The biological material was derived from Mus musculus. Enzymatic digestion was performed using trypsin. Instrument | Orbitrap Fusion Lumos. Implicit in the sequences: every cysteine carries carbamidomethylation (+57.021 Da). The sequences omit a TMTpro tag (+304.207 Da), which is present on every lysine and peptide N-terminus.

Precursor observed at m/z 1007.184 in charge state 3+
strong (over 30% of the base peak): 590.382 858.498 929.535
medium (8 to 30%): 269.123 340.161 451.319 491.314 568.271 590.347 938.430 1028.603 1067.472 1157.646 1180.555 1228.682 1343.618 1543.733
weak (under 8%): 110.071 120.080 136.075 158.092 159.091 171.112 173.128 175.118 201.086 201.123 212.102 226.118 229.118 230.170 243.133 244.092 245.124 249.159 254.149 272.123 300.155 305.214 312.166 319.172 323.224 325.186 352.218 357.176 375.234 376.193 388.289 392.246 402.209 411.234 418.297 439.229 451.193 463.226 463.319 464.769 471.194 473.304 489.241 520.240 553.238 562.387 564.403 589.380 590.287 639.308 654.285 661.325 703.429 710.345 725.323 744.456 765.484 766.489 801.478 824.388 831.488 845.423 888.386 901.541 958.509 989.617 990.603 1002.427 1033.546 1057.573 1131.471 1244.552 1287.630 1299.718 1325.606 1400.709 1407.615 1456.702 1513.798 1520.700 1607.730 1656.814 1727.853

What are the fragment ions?
mz,ion
136.075,Imm-Y
158.092,y1-17
171.112,int(AV)
173.128,int(LS-28)
175.118,y1
201.086,int(EA)
201.123,int(LS)
212.102,int(PGG)
229.118,int(VE)
243.133,int(LE)
244.092,int(EN)
245.124,y2-17
254.149,int(VPG)
269.123,int(PGGG)
272.123,int(EAA)
300.155,int(AVE)
305.214,intact tag
319.172,y3
340.161,int(PGGGA)
357.176,int(LEN)
392.246,b1
402.209,y4-64
439.229,int(PGGGAV)
463.319,a2
473.304,b2-18
489.241,y5-64
491.314,b2
520.240,int(YLEN)
553.238,y5
562.387,a3
590.287,y6-64
590.382,b3
654.285,y6
661.325,y7-64
725.323,y7
744.456,b5
801.478,b6
824.388,y8-64
858.498,b7
888.386,y8
901.541,a8
929.535,b8
938.430,y9-64
1002.427,y9
1028.603,b9
1067.472,y10-64
1131.471,y10
1157.646,b10
1180.555,y11-64
1228.682,b11
1244.552,y11
1299.718,b12
1343.618,y12-64
1407.615,y12
1456.702,y13-64
1520.700,y13
1543.733,y14-64
1607.730,y14
1656.814,y15-64
1727.853,y16-64

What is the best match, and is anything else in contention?
SVVPGGGAVEAALSIYLENYATSM(+15.99)GSR [99%]